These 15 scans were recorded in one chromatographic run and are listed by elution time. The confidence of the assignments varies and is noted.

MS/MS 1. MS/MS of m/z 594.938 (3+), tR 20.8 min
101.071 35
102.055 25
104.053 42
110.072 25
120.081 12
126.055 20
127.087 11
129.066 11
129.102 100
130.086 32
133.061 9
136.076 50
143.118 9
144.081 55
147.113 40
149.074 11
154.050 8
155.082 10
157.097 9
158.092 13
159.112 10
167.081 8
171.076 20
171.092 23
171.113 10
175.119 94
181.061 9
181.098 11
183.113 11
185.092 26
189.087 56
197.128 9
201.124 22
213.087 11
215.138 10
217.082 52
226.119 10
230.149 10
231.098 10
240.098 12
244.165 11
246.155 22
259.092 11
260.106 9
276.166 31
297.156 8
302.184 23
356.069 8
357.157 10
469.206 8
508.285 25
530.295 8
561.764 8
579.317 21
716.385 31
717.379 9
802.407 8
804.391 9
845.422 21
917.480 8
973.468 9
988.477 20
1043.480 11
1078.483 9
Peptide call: SEMQSVM[+15.9949]QEHAAVYR at M+1
Probability correct: 80%
Not ruled out: SEM[+15.9949]QSVMQEHAAVYR at M+1 (prob. 20%)
The site of the modification is ambiguous.
Source protein: succinate dehydrogenase (PTTT1_LOCUS43282, A0A8J9SUC5)
Measured neutral mass: 1781.792 Da (M+1 peak)
Matched peaks for the first candidate: {"imm(Q)": 101.07, "imm(E)": 102.06, "imm(M)": 104.05, "imm(H)": 110.07, "imm(Y)": 136.08, "y1-NH3": 158.09, "y1": 175.12, "a2": 189.09, "b2": 217.08, "y4": 508.29, "y5": 579.32, "y6": 716.39, "y7": 845.42, "y8": 973.47}

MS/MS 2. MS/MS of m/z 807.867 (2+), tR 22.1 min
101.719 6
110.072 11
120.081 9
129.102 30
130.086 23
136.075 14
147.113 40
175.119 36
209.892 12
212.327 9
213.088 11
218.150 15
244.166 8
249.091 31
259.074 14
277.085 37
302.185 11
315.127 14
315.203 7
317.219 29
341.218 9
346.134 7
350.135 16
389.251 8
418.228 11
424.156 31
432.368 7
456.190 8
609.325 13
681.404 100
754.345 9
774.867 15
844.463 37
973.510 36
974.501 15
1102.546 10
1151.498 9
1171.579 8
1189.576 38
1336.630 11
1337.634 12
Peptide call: M[+15.9949]EFSEEYPSRPPK at M+2
Probability correct: 99%
Source protein: UBC core domain-containing protein (PTTT1_LOCUS13898, A0A8J9S299)
Measured neutral mass: 1613.719 Da (M+2 peak)
Matched peaks: {"imm(F)": 120.08, "y1-H2O": 129.10, "y1-NH3": 130.09, "imm(Y)": 136.08, "y1": 147.11, "b2-CH4SO": 213.09, "y2": 244.17, "a2": 249.09, "b2-H2O": 259.07, "b2": 277.09, "y3": 341.22, "b3": 424.16, "y6": 681.40, "precursor-CH4SO++": 774.87, "y7": 844.46, "y8": 973.51, "y9": 1102.55, "y10-H2O": 1171.58, "y10": 1189.58}

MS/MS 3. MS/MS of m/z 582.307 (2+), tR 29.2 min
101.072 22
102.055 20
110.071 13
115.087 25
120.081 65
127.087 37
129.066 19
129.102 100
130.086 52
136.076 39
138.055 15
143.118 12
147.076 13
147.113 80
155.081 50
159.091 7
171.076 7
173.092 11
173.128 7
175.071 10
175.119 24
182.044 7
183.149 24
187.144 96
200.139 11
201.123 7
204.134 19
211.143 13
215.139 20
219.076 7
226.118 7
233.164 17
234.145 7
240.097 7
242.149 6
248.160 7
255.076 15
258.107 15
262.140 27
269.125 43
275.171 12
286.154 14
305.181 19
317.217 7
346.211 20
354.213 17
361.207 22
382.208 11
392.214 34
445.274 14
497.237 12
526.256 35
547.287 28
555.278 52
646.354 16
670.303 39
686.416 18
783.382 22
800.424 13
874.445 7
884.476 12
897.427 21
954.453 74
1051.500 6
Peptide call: TLDM[+15.9949]GALVAGAK at M+1
Probability correct: 90%
Source protein: Clp R domain-containing protein (PHATRDRAFT_51134, B7G704)
Measured neutral mass: 1162.599 Da (M+1 peak)
Matched peaks: {"y1-H2O": 129.10, "y1-NH3": 130.09, "y1": 147.11, "a2": 187.14, "y2-H2O": 200.14, "y2-NH3": 201.12, "b2": 215.14, "internal-GAL": 242.15, "y3": 275.17, "y4": 346.21, "y5": 445.27, "y8": 686.42}

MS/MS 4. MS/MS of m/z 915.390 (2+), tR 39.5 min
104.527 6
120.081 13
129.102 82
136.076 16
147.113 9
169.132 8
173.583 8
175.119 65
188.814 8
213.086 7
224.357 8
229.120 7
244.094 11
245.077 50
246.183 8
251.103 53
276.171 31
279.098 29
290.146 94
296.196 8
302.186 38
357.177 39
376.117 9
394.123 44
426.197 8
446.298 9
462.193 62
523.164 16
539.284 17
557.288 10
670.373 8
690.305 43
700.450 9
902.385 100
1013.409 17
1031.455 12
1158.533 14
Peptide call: DYDEFKQPDIDGDDR at M+2
Probability correct: 99%
Source protein: EF-hand domain-containing protein (PHATRDRAFT_49120, B7G9J8)
Measured neutral mass: 1828.765 Da (M+2 peak)
Matched peaks: {"imm(F)": 120.08, "imm(Y)": 136.08, "y1": 175.12, "internal-PD": 213.09, "internal-DI": 229.12, "internal-DE": 245.08, "a2": 251.10, "internal-FK": 276.17, "b2": 279.10, "y2": 290.15, "b3-H2O": 376.12, "b3": 394.12, "y4": 462.19, "b4": 523.16, "y6": 690.31, "y8": 902.39, "y9-NH3": 1013.41, "y10": 1158.53}

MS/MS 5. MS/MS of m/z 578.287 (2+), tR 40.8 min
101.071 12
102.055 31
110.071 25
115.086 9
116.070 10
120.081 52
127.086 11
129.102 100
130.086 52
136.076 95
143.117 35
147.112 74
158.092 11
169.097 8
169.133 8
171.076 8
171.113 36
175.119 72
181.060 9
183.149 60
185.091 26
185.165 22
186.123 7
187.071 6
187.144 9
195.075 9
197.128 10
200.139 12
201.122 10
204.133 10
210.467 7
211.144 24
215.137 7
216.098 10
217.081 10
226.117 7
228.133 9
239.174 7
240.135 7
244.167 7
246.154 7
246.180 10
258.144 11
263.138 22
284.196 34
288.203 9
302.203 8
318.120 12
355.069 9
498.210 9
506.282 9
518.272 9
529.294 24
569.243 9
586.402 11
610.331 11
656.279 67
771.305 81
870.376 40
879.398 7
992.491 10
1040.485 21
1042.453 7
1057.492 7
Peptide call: LGLVDSAYC[+57.0215]R at M+2
Probability correct: 99%
Source protein: 4-hydroxy-tetrahydrodipicolinate synthase (PTTT1_LOCUS53308, A0A8J9TFA1)
Measured neutral mass: 1154.559 Da (M+2 peak)
Matched peaks: {"imm(Y)": 136.08, "a2": 143.12, "y1-NH3": 158.09, "b2": 171.11, "y1": 175.12, "b3": 284.20, "y2-NH3": 318.12, "y3": 498.21, "y4": 569.24, "y5": 656.28, "y6": 771.31, "y7": 870.38, "y9": 1040.49}

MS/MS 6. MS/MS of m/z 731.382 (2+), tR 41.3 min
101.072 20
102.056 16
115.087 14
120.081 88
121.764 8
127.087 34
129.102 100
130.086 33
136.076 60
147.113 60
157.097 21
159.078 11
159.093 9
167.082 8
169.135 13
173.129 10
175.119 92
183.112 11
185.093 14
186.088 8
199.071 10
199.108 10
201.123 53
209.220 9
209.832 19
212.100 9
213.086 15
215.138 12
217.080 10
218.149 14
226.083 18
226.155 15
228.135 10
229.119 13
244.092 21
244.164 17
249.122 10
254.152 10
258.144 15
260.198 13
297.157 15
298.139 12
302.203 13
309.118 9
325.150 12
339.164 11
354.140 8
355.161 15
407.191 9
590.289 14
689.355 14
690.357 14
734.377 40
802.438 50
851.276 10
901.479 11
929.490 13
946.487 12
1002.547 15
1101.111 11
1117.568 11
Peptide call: ENVDTVIVVSNDR at M+2
Probability correct: 90%
Source protein: Plastid division protein FtsZ (PHATRDRAFT_56243, B7GDG0)
Measured neutral mass: 1460.749 Da (M+2 peak)
Matched peaks: {"a1": 102.06, "y1": 175.12, "b2-H2O": 226.08, "b2": 244.09, "b3-H2O": 325.15, "y5": 590.29, "y6": 689.36, "y6 13C": 690.36, "y7": 802.44, "y9": 1002.55, "y10": 1117.57}

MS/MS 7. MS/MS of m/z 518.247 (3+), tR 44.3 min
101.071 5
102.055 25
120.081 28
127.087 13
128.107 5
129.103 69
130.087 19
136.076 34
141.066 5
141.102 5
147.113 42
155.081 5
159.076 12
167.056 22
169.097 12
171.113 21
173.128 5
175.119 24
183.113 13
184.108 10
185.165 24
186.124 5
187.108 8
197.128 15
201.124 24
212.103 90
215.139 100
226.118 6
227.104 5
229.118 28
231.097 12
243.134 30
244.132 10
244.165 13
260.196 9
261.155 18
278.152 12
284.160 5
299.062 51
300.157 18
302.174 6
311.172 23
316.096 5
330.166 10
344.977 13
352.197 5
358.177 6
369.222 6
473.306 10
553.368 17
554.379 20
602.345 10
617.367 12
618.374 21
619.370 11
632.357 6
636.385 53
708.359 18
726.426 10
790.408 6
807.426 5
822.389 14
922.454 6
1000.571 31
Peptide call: EGM[+15.9949]TDADLTEVINK at M+1
Probability correct: 85%
Source protein: S-adenosylmethionine synthase (PHATRDRAFT_bd913, B7S466)
Measured neutral mass: 1551.719 Da (M+1 peak)
Matched peaks: {"a1": 102.06, "y1-H2O": 129.10, "y1-NH3": 130.09, "y1": 147.11, "a2": 159.08, "y2-NH3": 244.13, "y2": 261.16, "b3-H2O": 316.10, "y6++": 352.20, "y4": 473.31, "y5": 602.35}

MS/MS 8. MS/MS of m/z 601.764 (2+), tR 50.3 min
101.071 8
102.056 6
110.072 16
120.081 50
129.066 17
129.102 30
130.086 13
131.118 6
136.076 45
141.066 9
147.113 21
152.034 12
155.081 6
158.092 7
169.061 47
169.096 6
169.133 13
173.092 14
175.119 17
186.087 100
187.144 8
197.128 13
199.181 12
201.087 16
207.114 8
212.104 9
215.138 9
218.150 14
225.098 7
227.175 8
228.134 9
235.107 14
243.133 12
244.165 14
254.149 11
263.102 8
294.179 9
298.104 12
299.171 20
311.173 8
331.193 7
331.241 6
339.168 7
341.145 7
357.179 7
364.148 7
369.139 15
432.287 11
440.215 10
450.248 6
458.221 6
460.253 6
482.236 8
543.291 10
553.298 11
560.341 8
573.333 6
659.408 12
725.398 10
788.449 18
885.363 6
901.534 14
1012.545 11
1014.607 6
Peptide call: AEVC[+57.0215]AFDDFK at M+1
Probability correct: 45%
Measured neutral mass: 1201.513 Da (M+1 peak)
Matched peaks: {"imm(E)": 102.06, "imm(F)": 120.08, "y1-H2O": 129.10, "y1-NH3": 130.09, "y1": 147.11, "a2": 173.09, "b2": 201.09, "y2": 294.18}

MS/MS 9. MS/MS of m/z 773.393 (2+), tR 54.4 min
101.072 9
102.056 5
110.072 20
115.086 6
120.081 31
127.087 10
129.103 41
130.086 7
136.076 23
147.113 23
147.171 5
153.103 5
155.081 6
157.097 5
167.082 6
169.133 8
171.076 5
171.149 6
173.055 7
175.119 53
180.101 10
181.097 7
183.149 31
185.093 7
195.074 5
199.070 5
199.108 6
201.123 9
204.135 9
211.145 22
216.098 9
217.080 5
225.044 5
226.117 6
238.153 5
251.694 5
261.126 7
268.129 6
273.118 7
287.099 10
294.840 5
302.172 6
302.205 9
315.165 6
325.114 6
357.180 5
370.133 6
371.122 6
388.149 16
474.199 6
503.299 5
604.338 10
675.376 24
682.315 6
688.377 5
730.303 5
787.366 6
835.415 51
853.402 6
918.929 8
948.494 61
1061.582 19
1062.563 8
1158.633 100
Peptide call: N[+0.9840]GNTPILC[+57.0215]ATSVAAR
Probability correct: 85%
Source protein: RNA helicase (PTTT1_LOCUS12444, A0A8J9X0P2)
Measured neutral mass: 1544.771 Da
Matched peaks: {"b2": 173.06, "y1": 175.12, "internal-TP-H2O": 181.10, "internal-PI-CO": 183.15, "internal-TP": 199.11, "internal-PI": 211.15, "internal-NT": 216.10, "internal-GNT": 273.12, "b3": 287.10, "b4-H2O": 370.13, "b4-NH3": 371.12, "b4": 388.15, "y5": 503.30, "y6": 604.34, "y7": 675.38, "y8": 835.42, "b8-H2O": 853.40, "y9": 948.49, "y10": 1061.58, "y11": 1158.63}

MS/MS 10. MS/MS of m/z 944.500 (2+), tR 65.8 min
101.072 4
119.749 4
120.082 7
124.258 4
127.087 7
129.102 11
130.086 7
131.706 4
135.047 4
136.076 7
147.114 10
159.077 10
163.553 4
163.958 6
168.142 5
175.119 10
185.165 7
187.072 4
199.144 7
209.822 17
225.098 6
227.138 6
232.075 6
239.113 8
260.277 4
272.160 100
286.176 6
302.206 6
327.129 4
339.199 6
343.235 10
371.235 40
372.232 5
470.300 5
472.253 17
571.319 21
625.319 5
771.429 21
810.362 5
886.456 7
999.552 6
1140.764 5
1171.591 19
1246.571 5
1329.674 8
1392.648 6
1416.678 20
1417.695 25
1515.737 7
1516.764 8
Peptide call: SAIVVSSAGDLDSIVTHSK at M+2
Probability correct: 99%
Source protein: Uncharacterized protein (PHATRDRAFT_48404, B7G707)
Measured neutral mass: 1886.985 Da (M+2 peak)
Matched peaks: {"y1-H2O": 129.10, "y1-NH3": 130.09, "y1": 147.11, "b2": 159.08, "internal-VV": 199.14, "internal-HS": 225.10, "internal-TH": 239.11, "b3": 272.16, "internal-VVS": 286.18, "a4": 343.24, "b4": 371.24, "b5": 470.30, "y4": 472.25, "y5": 571.32, "y7": 771.43, "y8": 886.46, "y9": 999.55, "y11": 1171.59, "y13": 1329.67, "y14": 1416.68, "y15": 1515.74}

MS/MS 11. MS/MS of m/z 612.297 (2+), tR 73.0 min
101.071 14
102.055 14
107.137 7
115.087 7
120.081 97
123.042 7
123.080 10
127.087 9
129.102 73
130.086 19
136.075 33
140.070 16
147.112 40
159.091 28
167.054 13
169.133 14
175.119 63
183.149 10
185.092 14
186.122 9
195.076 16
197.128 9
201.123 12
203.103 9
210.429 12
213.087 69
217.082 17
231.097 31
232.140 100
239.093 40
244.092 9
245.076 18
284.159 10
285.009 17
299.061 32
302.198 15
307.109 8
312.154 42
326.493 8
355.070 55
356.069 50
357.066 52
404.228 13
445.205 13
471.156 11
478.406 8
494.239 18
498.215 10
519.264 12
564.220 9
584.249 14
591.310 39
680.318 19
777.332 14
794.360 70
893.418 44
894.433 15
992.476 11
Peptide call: ETVVNWFDGR at M+1
Probability correct: 99%
Source protein: RRM domain-containing protein (PTTT1_LOCUS53452, A0A8J9TZX2)
Measured neutral mass: 1222.579 Da (M+1 peak)
Matched peaks: {"a1": 102.06, "imm(F)": 120.08, "imm(W)": 159.09, "y1": 175.12, "internal-TV": 201.12, "a2": 203.10, "b2-H2O": 213.09, "b2": 231.10, "y2": 232.14, "b3-H2O": 312.15, "y4": 494.24, "y5": 680.32, "y6-NH3": 777.33, "y6": 794.36, "y7": 893.42}

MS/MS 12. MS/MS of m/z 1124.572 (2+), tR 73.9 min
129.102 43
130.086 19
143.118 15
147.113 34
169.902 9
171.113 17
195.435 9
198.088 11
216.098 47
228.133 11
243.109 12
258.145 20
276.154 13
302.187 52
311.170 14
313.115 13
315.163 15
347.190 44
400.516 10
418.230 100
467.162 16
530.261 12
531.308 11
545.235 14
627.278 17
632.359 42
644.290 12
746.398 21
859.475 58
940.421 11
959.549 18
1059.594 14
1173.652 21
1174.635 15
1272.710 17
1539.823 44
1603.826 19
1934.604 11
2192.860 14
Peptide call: AVGSSQNPSM[+15.9949]VNTVLNTIAAEK at M+1
Probability correct: 99%
Source protein: GLNA, glutamine synthase (GLNA, B7G6Q6)
Measured neutral mass: 2247.129 Da (M+1 peak)
Matched peaks: {"y1-H2O": 129.10, "y1-NH3": 130.09, "a2": 143.12, "y1": 147.11, "b2": 171.11, "internal-SQ-H2O": 198.09, "internal-SQ": 216.10, "b3": 228.13, "internal-QN": 243.11, "y2-H2O": 258.15, "y2": 276.15, "b4": 315.16, "y3": 347.19, "y4": 418.23, "b6": 530.26, "y5": 531.31, "internal-PSM[+15.9949]VN": 545.24, "b7-NH3": 627.28, "y6": 632.36, "b7": 644.29, "y7": 746.40, "y8": 859.48, "y10": 1059.59, "y11": 1173.65, "y12": 1272.71, "y15-CH4SO": 1539.82, "y15": 1603.83}

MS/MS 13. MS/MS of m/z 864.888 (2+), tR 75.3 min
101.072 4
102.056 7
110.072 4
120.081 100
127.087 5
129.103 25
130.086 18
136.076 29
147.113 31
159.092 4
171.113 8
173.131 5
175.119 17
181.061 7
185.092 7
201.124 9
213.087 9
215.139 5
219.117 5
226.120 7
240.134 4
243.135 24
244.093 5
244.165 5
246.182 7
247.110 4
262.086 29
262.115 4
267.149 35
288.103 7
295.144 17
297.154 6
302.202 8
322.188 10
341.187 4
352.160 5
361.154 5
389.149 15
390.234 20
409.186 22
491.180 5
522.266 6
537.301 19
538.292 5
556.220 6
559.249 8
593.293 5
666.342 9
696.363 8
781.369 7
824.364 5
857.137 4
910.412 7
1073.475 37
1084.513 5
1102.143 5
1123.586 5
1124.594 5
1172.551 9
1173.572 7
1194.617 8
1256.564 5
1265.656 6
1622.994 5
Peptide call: FFNM[+15.9949]VYEDEFGSVK at M+1
Probability correct: 99%
Source protein: Serine-threonine kinase receptor-associated protein (PTTT1_LOCUS19441, A0A8J9SUN8)
Measured neutral mass: 1727.761 Da (M+1 peak)
Matched peaks: {"imm(E)": 102.06, "imm(F)": 120.08, "y1-H2O": 129.10, "y1-NH3": 130.09, "imm(Y)": 136.08, "y1": 147.11, "internal-M[+15.9949]V-CO": 219.12, "y2": 246.18, "internal-M[+15.9949]V": 247.11, "internal-NM[+15.9949]": 262.09, "internal-FN": 262.12, "a2": 267.15, "b2": 295.14, "internal-NM[+15.9949]V": 361.15, "y4": 390.23, "b3": 409.19, "y5": 537.30, "b4": 556.22, "y6": 666.34, "y7": 781.37, "y8": 910.41, "y9": 1073.48, "y10": 1172.55}

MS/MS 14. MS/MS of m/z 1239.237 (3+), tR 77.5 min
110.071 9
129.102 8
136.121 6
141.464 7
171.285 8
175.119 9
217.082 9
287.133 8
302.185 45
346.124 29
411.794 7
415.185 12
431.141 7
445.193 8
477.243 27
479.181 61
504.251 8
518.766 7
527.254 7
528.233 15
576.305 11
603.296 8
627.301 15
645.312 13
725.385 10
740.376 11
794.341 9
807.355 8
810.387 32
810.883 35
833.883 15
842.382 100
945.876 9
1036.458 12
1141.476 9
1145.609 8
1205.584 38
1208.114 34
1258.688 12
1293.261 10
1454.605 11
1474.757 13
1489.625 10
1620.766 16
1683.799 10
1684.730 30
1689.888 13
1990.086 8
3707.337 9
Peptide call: SEEVTVLEAETDAAN[+0.9840]ASQAIPPSSGTVVTNQHPSEM[+15.9949] at M+2
Probability correct: 25%
Not ruled out: SEEVTVLEAETDAANASQAIPPSSGTVVTN[+0.9840]QHPSEM[+15.9949] at M+2 (prob. 20%); SEEVTVLEAETDAANASQ[+0.9840]AIPPSSGTVVTNQHPSEM[+15.9949] at M+2 (prob. 5%); SEEVTVLEAETDAANASQAIPPSSGTVVTNQHPSEM[+15.9949] at M+3 (prob. 5%)
A deamidated peptide is hard to tell from a heavier isotope of the unmodified one.
Measured neutral mass: 3714.689 Da (M+2 peak)
Matched peaks for the first candidate: {"imm(H)": 110.07, "b2": 217.08, "internal-ASQ": 287.13, "b3": 346.12, "y4-CH4SO": 415.19, "b4": 445.19, "y4": 479.18, "b5-H2O": 528.23, "b6-H2O": 627.30, "b6": 645.31, "b7-H2O": 740.38, "y7-CH4SO": 794.34, "y16-CH4SO++": 810.39, "y16-CH4SO++ 13C": 810.88, "y16++": 842.38}

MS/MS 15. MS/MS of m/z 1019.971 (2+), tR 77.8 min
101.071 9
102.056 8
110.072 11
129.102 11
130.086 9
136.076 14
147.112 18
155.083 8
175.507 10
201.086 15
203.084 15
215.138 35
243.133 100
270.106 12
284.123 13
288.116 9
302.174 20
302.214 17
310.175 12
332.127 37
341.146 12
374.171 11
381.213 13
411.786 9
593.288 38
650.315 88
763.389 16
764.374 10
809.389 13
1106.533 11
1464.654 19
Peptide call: IEMAESGDVDDLLGPDAYK at M+1
Probability correct: 99%
Source protein: Glycine cleavage system H protein (GDCH, B7FST3)
Measured neutral mass: 2037.927 Da (M+1 peak)
Matched peaks: {"imm(E)": 102.06, "y1-H2O": 129.10, "y1-NH3": 130.09, "imm(Y)": 136.08, "y1": 147.11, "internal-GP": 155.08, "internal-AE": 201.09, "internal-MA": 203.08, "a2": 215.14, "b2": 243.13, "internal-GPD": 270.11, "internal-PDA": 284.12, "internal-AES": 288.12, "y2": 310.18, "internal-EMA": 332.13, "internal-GPDA": 341.15, "b3": 374.17, "y3": 381.21, "y5": 593.29, "y6": 650.32, "y7": 763.39, "y10": 1106.53}

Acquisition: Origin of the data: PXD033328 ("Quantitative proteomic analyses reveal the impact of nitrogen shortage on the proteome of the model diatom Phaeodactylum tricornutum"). Source organism: Phaeodactylum tricornutum. The protease here was trypsin. Spectra were acquired by HCD fragmentation; the instrument was Q Exactive HF.